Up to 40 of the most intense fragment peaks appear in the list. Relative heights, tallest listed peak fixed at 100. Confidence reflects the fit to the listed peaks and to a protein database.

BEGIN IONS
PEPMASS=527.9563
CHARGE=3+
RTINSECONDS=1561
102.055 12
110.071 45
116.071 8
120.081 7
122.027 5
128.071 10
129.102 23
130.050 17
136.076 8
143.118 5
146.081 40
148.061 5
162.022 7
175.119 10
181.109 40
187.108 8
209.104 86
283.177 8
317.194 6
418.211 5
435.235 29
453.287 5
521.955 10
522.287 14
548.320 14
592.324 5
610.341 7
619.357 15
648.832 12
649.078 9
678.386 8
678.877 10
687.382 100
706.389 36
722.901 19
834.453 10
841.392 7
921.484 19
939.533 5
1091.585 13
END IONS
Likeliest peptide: HAPGKGLSQSALPYR
Est. probability: 0.99
Next best: none close
Monoisotopic mass: 1580.8423 Da
Mass error: +3.0 ppm
Bonds covered: 11 of 14
Stretches of unproven order: P3-G4, G6-L7, P13-Y14
Peak identities:
Imm-H: 110.071
Imm-Y: 136.076
y1+: 175.119
a2+: 181.109
b2+: 209.104
int(PGK): 283.177
y3-NH3+: 418.211
y3+: 435.235
precursor-H2O+++: 521.955
precursor-H2O+++ isotope: 522.287
y4+: 548.320
y11++: 610.341
y5+: 619.357
y13++: 687.382
y6+: 706.389
y14++: 722.901
y7+: 834.453
y8+: 921.484
y10+: 1091.585

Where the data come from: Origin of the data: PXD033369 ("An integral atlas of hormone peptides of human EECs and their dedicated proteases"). Species of origin: Homo sapiens. Digestion protocol: none (no protease). Mass spectrometer used: Orbitrap Exploris 480.